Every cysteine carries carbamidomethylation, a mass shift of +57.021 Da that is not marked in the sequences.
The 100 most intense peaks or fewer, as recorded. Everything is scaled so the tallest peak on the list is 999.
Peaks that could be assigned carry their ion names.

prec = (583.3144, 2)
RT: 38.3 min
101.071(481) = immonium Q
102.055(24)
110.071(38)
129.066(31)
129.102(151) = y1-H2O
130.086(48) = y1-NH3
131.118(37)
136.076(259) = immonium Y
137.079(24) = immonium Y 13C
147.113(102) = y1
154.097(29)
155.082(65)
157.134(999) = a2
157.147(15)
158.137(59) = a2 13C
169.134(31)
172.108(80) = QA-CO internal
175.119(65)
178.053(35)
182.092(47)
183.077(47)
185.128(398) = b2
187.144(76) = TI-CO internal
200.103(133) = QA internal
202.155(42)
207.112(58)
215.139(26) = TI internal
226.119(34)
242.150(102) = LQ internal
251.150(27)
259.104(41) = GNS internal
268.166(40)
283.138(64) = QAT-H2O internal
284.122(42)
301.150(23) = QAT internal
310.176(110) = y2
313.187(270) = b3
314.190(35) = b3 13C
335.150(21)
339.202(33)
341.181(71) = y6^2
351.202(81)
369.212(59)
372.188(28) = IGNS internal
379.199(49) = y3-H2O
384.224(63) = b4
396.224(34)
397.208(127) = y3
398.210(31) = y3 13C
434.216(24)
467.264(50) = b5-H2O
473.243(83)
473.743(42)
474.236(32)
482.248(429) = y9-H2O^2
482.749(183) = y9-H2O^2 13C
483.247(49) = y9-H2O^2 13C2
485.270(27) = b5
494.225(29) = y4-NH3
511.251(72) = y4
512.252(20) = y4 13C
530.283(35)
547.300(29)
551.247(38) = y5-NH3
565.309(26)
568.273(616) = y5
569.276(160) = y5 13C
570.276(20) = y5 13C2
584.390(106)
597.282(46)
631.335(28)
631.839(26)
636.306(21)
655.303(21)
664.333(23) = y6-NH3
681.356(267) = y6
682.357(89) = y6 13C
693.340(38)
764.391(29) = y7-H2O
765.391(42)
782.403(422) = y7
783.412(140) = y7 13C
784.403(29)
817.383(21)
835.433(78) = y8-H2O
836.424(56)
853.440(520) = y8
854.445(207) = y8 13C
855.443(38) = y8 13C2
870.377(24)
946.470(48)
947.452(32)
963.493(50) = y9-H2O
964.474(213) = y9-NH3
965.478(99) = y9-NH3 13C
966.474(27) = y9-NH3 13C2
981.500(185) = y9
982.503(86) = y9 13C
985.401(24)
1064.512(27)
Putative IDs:
* ALQATIGNSYK - almost certain, 99%
Modified residues: none | Calculated mass: 1164.6139 Da | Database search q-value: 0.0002

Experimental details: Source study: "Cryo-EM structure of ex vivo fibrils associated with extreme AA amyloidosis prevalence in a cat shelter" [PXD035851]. Sample: Felis catus. Conditions of this sample: strain: domestic short hair; material: kidney; health: AA amyloidosis with renal failure; setting: animal shelter. Protease used: trypsin. The instrument was Q Exactive, and the fragmentation method was HCD.